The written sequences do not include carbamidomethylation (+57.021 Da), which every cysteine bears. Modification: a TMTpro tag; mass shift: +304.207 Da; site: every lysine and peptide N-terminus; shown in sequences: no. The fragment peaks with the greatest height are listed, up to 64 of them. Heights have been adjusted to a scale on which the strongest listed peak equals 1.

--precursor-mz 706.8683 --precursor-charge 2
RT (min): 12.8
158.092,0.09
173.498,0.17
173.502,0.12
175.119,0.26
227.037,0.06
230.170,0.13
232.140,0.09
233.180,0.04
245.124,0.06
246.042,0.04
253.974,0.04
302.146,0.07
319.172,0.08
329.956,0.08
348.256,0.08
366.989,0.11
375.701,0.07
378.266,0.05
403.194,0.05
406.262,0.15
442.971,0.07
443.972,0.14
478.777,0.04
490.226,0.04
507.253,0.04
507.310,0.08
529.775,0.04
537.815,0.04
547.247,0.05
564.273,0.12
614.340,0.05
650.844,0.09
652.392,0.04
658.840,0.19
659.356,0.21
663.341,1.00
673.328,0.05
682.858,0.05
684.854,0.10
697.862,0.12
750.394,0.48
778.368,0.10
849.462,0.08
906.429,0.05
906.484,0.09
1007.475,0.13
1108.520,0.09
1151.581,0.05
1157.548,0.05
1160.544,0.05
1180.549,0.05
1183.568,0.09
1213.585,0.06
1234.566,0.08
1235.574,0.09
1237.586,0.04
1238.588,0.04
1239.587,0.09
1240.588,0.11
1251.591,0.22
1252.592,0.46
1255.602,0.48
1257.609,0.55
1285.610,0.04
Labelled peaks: 158.092: y1-NH3, 175.119: y1, 245.124: y2-NH3, 302.146: y3-NH3, 319.172: y3, 378.266: a1, 403.194: y4-NH3, 406.262: b1, 490.226: y5-NH3, 507.253: y5, 507.310: b2, 547.247: y6-NH3, 564.273: y6, 663.341: y7, 697.862: parent-H2O^2, 750.394: b4, 778.368: y8, 849.462: b5, 906.429: y9, 906.484: b6, 1007.475: y10, 1151.581: b9
What it could be: {"TTQDVGSTGSR": "99%"}
Intensity explained: 41% | Backbone bonds with an ion: 9 of 10 | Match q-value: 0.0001 | Observed mass: 1411.722 Da | Residues whose order the peaks leave open: S7-T8

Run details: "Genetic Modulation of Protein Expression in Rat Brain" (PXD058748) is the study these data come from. Source species: Rattus norvegicus. Peptides were generated by digestion with trypsin. How were the spectra acquired? On Orbitrap Fusion, using HCD.